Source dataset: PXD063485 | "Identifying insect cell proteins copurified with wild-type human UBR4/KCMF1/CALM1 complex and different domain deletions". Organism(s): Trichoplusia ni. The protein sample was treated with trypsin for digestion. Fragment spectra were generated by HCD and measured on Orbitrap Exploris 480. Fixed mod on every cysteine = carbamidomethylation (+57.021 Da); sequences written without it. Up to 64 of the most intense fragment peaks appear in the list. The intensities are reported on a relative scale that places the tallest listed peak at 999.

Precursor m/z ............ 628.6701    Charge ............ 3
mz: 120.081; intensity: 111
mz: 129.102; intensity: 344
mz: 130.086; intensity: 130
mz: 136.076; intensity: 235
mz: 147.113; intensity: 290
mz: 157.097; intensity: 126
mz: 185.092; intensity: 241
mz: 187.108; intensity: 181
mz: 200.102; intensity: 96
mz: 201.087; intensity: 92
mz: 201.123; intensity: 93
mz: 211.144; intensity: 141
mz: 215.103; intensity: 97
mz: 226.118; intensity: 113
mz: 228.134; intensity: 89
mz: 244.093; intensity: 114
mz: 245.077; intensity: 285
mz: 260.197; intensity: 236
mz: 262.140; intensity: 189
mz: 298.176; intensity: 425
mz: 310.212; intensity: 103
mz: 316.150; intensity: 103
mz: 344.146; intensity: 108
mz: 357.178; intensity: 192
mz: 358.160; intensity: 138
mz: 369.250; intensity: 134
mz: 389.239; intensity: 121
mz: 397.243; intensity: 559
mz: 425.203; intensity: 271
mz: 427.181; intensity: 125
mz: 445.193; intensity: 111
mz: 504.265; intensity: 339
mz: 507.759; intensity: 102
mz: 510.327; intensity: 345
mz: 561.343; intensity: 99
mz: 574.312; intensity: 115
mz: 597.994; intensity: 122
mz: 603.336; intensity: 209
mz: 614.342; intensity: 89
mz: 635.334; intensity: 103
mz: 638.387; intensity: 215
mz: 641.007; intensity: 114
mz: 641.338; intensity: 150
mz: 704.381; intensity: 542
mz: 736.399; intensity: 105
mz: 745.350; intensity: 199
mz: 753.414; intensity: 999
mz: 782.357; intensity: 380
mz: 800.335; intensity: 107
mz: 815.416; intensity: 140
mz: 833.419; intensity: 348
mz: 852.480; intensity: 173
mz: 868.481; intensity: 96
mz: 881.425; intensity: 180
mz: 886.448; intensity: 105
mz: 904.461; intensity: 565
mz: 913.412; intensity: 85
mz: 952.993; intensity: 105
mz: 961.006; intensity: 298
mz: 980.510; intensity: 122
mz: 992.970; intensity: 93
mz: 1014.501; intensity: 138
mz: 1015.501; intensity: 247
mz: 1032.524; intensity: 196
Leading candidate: SPLVLQDVQAETVDEIK [0.99]
Formula: C82H138N20O30
Theoretical neutral mass: 1882.9888 Da
Intensity explained: 72%
Backbone bonds with an ion: 15 of 16
Organism: Trichoplusia ni
Order taken from the database: S1-P2
Ions assigned:
129.102 y1-H2O
130.086 y1-NH3
147.113 y1
157.097 a2
185.092 b2
187.108 internal DV-CO
200.102 internal QA
201.087 internal AE
201.123 internal TV
211.144 internal PL
215.103 internal DV
228.134 internal VQ
244.093 internal QD
245.077 internal DE
260.197 y2
298.176 b3
310.212 internal PLV
316.150 internal TVD
344.146 internal VDE
357.178 internal LQD
358.160 internal DEI
369.250 a4
389.239 y3
397.243 b4
445.193 internal ETVD
504.265 y4
507.759 y9-H2O++
510.327 b5
603.336 y5
638.387 b6
704.381 y6
753.414 b7
815.416 y7-H2O
833.419 y7
852.480 b8
886.448 y8-H2O
904.461 y8
1014.501 y9-H2O
1015.501 y9-NH3
1032.524 y9